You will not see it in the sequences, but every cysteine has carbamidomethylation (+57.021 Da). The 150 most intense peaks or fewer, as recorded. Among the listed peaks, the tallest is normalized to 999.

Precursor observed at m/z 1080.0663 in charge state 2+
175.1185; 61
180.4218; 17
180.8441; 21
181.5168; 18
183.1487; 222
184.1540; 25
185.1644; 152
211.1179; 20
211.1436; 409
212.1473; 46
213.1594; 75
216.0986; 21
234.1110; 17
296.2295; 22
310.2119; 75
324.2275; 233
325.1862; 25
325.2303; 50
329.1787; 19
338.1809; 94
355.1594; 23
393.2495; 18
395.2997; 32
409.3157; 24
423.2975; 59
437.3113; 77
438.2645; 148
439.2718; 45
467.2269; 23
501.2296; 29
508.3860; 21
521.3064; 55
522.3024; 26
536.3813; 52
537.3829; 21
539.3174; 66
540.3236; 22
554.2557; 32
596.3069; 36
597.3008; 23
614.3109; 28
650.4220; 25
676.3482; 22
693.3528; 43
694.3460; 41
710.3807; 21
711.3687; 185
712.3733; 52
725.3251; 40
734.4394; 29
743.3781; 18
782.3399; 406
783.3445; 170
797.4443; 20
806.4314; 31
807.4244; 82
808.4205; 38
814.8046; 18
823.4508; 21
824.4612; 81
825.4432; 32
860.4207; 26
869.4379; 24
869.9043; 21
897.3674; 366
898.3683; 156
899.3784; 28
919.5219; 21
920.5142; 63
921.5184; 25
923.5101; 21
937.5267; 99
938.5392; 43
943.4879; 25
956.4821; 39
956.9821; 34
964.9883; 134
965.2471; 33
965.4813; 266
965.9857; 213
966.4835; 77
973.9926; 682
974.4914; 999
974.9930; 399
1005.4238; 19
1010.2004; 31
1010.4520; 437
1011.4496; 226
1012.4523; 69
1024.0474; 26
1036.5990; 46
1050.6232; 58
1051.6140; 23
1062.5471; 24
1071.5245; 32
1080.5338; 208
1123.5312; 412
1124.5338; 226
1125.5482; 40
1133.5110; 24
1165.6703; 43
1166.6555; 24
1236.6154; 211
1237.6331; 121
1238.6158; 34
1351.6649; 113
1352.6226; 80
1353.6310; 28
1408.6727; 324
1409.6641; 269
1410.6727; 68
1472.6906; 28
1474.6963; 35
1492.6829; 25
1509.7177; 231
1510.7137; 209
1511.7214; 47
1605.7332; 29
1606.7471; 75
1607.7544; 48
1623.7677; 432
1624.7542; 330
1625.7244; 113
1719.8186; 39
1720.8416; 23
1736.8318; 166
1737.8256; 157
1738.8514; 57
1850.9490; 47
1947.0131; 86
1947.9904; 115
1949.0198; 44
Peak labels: y1 +R (175.1185); y2 +Y (338.1809); y3 +E (467.2269); y4 +S (554.2557); y6 +GN (725.3251); y7 +G (782.3399); y8 +D (897.3674); y9 +I (1010.4520); y10 +I (1123.5312); y11 +I (1236.6154); y12 +D (1351.6649); y13 +G (1408.6727); y14 +T (1509.7177); y15 +N (1623.7677); y16 +L (1736.8318); y18²⁺ +PL (973.9926); b2 +LV (213.1594); b3 +P (310.2119); b4 +L (423.2975); b5 +L (536.3813); b6 +N (650.4220); b9 +TGD (923.5101); b10 +I (1036.5990); y14-NH3 (1492.6829); y15-H2O (1605.7332); y15-NH3 (1606.7471); y16-NH3 (1719.8186); y16-NH3²⁺ (860.4207); y18-H2O²⁺ (964.9883); y18-NH3²⁺ (965.4813); b7-NH3 (734.4394); a2 (185.1644); a4 (395.2997); a5 (508.3860); internal-PL-CO (183.1487); internal-PL (211.1436); internal-NT (216.0986); internal-PLL (324.2275); internal-LNT (329.1787); internal-PLLNT (539.3174); internal-PL-CO 13C (184.1540); internal-PL 13C (212.1473); internal-PLL 13C (325.2303); b5 13C (537.3829); internal-PLLNT 13C (540.3236); y7 13C (783.3445); y8 13C (898.3683); y8 13C2 (899.3784); y18-NH3²⁺ 13C (965.9857); y18-NH3²⁺ 13C2 (966.4835); y18²⁺ 13C (974.4914); y18²⁺ 13C2 (974.9930); y9 13C (1011.4496); y9 13C2 (1012.4523); y10 13C (1124.5338); y13 13C (1409.6641); y13 13C2 (1410.6727); y14 13C (1510.7137); y14 13C2 (1511.7214); y15-NH3 13C (1607.7544); y16 13C (1737.8256)
Proposed sequence: LVPLLNTGDIIIDGGNSEYR (99%)
Share of listed intensity explained: 74%
Precursor neutral mass: 2158.118 Da

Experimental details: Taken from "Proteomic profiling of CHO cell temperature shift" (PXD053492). Taxon: Cricetulus griseus. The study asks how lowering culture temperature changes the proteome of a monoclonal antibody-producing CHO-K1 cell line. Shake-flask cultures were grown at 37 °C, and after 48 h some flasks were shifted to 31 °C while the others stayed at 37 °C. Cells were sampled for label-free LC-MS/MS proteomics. Sample details: strain: CHO-K1 (monoclonal antibody producing); material: cells; medium: SFM-II; treatment: temperature shift to 31 °C. The proteins underwent trypsin digestion. Fragment spectra were generated by HCD and measured on Orbitrap Eclipse.